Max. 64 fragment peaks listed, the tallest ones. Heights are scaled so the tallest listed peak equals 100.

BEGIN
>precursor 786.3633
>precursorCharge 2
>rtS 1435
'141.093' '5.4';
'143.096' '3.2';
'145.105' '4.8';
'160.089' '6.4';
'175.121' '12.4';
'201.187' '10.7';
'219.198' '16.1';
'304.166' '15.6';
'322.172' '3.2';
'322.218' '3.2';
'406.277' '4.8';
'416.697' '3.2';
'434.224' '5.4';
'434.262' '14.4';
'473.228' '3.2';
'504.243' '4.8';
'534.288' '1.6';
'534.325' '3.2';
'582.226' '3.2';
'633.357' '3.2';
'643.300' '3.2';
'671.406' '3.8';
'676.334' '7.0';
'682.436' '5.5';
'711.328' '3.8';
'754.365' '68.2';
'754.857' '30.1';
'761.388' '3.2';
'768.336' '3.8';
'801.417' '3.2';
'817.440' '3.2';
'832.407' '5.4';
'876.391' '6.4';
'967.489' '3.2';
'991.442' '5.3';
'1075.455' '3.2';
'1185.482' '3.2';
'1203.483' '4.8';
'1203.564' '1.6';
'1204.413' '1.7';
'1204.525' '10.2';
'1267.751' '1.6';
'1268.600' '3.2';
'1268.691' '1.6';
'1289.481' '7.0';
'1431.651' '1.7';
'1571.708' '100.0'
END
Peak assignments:
304.166 y_2
434.262 b_1
175.121 y_1
676.334 y_6
832.407 b_5-CH4SO
991.442 y_9
504.243 y_4
Candidate: [iTRAQ8plex]-EM[Oxidation]DEAATAEER
P(correct): 99%
Also possible: none in contention
Modified residues: an iTRAQ 8-plex tag on the N-terminus and oxidation on M2
Chemical formula: C55[13C]7H102N17[15N]O27S
Calculated monoisotopic mass: 1570.7088 Da
Matched intensity: 15%
Source protein: Eukaryotic translation initiation factor 4 gamma 1 (EIF4G1, Q04637)

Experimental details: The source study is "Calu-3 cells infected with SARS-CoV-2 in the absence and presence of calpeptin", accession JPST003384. The sample material stems from Homo sapiens. Conditions of this sample: strain: Calu-3; material: cells. Digestion protease: trypsin. The mass spectrometer used for acquisition was TripleTOF 5600.